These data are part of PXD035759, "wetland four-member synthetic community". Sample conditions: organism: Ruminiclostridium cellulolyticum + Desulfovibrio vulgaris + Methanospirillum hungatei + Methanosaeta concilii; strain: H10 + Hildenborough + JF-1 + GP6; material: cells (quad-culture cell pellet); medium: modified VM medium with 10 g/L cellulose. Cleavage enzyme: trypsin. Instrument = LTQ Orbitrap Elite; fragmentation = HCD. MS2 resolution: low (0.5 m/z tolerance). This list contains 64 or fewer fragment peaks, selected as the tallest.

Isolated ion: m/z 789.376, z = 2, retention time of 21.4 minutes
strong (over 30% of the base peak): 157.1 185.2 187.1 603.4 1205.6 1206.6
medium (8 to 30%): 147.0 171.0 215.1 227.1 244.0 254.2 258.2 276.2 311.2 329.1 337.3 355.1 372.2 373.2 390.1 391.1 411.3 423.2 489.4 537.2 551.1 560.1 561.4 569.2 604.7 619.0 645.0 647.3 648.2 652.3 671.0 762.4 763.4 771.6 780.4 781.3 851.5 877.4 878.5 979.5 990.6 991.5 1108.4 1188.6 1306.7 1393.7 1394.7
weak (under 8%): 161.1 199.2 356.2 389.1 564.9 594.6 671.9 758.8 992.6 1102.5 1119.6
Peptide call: AISTPEQANENFEK
Confidence in the match: very high, 99%
Elemental formula: C67H104N18O26
Calculated monoisotopic mass: 1576.7369 Da
Bonds covered: 9 of 13
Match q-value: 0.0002
Species: Ruminiclostridium cellulolyticum
Neutral mass: 1576.737 Da
Matched peaks: y10 1205.6 | y10(2+) 603.4 | y10 iso1 1206.6 | a2 157.1 | b2 185.2 | b4-H2O 355.1 | y7 851.5 | y8 979.5 | b3-H2O 254.2 | y12 1393.7 | y11-H2O(2+) 645.0 | y10-NH3 1188.6 | y9 1108.4 | y3 423.2 | y4 537.2 | y2 276.2 | y6-H2O 762.4 | y12 iso1 1394.7 | y2-H2O 258.2 | y11 1306.7